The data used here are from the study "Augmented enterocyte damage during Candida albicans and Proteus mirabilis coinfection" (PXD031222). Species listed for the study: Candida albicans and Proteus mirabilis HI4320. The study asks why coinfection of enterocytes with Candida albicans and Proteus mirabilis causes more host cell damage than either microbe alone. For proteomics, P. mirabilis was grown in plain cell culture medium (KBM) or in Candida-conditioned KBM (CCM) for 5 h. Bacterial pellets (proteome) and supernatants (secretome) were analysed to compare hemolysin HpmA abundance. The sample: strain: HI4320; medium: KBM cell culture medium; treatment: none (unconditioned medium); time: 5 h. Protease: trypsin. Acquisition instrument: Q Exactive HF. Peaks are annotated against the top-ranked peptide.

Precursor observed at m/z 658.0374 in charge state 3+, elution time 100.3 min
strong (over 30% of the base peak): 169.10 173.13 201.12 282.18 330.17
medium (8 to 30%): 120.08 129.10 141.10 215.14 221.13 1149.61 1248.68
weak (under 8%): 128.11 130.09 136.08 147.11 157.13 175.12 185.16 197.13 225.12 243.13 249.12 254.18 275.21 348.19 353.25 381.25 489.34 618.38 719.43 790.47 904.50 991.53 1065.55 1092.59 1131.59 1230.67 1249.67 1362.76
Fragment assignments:
m/z 173.13: a2
m/z 169.10: internal PA
m/z 201.12: b2
m/z 282.18: internal IPA
m/z 330.17: b3
m/z 1149.61: y11
m/z 141.10: internal PA-CO
m/z 129.10: y1-H2O
m/z 1248.68: y12
m/z 215.14: internal TI
m/z 275.21: y2
m/z 147.11: y1
m/z 243.13: internal LE
m/z 381.25: internal PAIV
m/z 197.13: internal TI-H2O
m/z 130.09: y1-NH3
m/z 1092.59: y10
m/z 489.34: y4
m/z 991.53: y9
m/z 719.43: y6
m/z 1131.59: y11-H2O
m/z 618.38: y5
m/z 904.50: y8
m/z 790.47: y7
m/z 225.12: internal LE-H2O
m/z 1230.67: y12-H2O
Interpretation: SLEIPAIVGTSNATETIKK 99%
Modifications: none | Molecular formula: C86H150N22O30 | Error: +0.8 ppm | Bonds covered: 13 of 18 | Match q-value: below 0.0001 | Species: Proteus mirabilis | Precursor neutral mass: 1971.090 Da | Order not fixed by the main ion series: S1-L2, I4-I7, T16-I17